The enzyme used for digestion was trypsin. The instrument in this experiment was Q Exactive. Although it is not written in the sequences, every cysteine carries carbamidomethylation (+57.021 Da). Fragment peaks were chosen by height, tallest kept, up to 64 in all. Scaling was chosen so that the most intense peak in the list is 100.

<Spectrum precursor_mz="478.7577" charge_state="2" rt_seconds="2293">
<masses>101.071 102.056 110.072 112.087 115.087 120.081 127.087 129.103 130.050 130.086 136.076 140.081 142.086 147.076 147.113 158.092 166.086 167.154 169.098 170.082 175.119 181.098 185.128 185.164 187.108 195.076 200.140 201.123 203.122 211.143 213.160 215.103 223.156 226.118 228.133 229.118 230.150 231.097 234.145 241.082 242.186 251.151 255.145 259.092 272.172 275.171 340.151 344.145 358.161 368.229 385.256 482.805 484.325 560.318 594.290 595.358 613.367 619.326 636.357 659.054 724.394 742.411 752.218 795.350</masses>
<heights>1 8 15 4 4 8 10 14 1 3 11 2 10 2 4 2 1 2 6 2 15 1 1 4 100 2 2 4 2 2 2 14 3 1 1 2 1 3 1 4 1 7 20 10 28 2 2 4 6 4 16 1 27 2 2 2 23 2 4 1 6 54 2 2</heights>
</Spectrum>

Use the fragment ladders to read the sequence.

The precursor ion at m/z 478.7577 carries charge 2+, so its neutral mass is 955.501 Da.

The y-ion series, read from the C-terminus, with a start of 19.018 (water plus a proton):
y1 175.119: +156.101 = R
y2 272.172: +97.053 = P
y3 385.256: +113.084 = L/I
y4 484.325: +99.069 = V
y5 613.367: +129.042 = E
y6 742.411: +129.044 = E
Interval from the last y ion to the full peptide (MH+): 214.10 = a gap that could be D + V

With a proton (1.007) as the starting point, the b ladder from the N-terminus reads:
b2 215.103: +214.096 = a gap that could be D + V
b3 344.145: +129.042 = E

Partial sequence: [214.096]EEVLPR. L = Leu or Ile.

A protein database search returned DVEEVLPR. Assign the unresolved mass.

Gap 214.096 -> DV (214.095)
The peptide's calculated mass is 955.497 Da.

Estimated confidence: very strong
Explained peaks: 102.06 immonium E, 112.09 immonium R-NH3, 158.09 y_1-NH3, 175.12 y_1, 185.16 VL-CO internal, 187.11 a_2, 201.12 VE-CO internal, 211.14 LP internal, 213.16 VL internal, 215.10 b_2, 229.12 VE internal, 231.10 EE-CO internal, 241.08 EE-H2O internal, 255.15 y_2-NH3, 259.09 EE internal, 272.17 y_2, 340.15 VEE-H2O internal, 344.15 b_3, 358.16 VEE internal, 368.23 y_3-NH3, 385.26 y_3, 484.33 y_4, 595.36 y_5-H2O, 613.37 y_5, 724.39 y_6-H2O, 742.41 y_6